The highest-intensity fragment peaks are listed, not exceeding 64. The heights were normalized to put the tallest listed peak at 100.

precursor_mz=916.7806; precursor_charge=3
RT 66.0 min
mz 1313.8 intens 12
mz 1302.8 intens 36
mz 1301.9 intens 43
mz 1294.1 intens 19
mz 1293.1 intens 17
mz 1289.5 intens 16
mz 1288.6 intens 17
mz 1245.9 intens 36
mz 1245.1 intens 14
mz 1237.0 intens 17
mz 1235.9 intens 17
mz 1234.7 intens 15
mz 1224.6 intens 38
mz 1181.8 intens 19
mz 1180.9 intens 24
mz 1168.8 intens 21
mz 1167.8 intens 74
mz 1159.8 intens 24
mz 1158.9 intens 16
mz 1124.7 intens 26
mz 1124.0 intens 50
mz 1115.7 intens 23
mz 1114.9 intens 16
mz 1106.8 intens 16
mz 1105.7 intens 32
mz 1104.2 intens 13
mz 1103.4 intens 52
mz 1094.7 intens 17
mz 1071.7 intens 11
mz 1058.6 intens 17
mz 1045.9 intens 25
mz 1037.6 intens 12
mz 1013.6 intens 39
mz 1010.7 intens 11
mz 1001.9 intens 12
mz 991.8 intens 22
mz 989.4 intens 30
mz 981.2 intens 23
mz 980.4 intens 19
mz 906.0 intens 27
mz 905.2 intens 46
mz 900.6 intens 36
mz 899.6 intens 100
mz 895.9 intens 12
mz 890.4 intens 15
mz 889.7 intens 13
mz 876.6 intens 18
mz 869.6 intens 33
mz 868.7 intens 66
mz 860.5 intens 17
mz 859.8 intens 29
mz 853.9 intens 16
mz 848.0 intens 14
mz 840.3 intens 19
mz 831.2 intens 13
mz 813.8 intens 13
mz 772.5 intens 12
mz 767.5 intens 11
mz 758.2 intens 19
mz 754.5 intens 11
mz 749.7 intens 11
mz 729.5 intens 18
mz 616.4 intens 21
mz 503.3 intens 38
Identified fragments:
503.3 → y4
616.4 → y5
729.5 → y6
876.6 → y7
1105.7 → y9
1234.7 → y10
840.3 → y14^2
868.7 → y15^2
989.4 → y17^2
1045.9 → y18^2
1103.4 → y19^2
1167.8 → y20^2
1224.6 → y21^2
772.5 → b7
1013.6 → b9
1313.8 → b12
758.2 → b14^2
1010.7 → b18^2
1124.0 → b20^2
1180.9 → b21^2
1301.9 → b23^2
754.5 → b7-H2O
1106.8 → y9 M+1
Peptide call: ATEIEDLQLGKDNSENDM(ox)LLNEIK, 99%
Modifications: oxidation on M18
Formula: C114H190N30O46S
Monoisotopic mass: 2747.3171 Da
Precursor error: +1.0 ppm
Intensity explained: 44%
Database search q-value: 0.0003
Order not shown by the fragments: A1-E3, Q8-L9, K11-D12, N13-S14, N16-D17, E22-I23

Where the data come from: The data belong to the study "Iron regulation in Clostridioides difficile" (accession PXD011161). The sample under study is from Clostridioides difficile 050-P50-2011. Conditions of this sample: material: cells (cytoplasmic proteome); genotype: wild type; treatment: low iron; dose: 0.2 µM iron; time: exponential growth phase; medium: Clostridium difficile minimal medium (CDMM). Proteins were proteolysed with trypsin. Instrument and fragmentation method: LTQ Orbitrap Elite, CID. Fragments were measured at unit resolution, so match them within 0.5 m/z.